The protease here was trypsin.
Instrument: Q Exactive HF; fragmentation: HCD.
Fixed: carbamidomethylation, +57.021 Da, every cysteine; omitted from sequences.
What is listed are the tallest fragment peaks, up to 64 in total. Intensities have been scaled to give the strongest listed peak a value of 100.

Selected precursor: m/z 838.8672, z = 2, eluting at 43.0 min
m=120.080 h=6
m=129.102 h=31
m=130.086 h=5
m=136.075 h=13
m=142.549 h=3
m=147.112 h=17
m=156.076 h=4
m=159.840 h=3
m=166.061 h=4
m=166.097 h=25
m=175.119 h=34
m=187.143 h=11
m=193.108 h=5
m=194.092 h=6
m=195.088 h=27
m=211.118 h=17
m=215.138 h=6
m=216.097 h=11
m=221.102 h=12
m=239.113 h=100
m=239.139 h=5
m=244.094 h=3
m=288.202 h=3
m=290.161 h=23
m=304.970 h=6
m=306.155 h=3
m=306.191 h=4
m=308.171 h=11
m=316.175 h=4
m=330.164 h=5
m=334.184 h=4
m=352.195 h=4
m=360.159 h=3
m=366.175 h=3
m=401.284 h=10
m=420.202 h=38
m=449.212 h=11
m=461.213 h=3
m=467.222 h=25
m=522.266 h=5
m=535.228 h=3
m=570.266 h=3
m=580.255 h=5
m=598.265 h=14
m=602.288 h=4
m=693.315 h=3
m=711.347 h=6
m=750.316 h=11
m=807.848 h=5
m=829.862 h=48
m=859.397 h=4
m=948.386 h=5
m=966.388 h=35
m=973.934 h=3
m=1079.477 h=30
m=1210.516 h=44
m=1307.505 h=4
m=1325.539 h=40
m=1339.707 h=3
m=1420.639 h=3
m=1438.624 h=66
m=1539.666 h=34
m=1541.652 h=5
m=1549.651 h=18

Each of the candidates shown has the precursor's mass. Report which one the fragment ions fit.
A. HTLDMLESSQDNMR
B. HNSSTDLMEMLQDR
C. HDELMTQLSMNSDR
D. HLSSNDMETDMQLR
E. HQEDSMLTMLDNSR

Candidate A, HTLDMLESSQDNMR.

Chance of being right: 0.99
Peaks accounted for:
175.119 y1
187.143 int TL-CO
211.118 a2
215.138 int TL
216.097 int SQ
221.102 b2-H2O
239.113 b2
244.094 int QD
306.155 y2
330.164 int TLD
334.184 b3-H2O
352.195 b3
360.159 int LDM
420.202 y3
449.212 b4-H2O
467.222 b4
535.228 y4
570.266 a5
580.255 b5-H2O
598.265 b5
711.347 b6
750.316 y6
829.862 parent-H2O^2+
948.386 y8-H2O
966.388 y8
1079.477 y9
1210.516 y10
1325.539 y11
1438.624 y12
1539.666 y13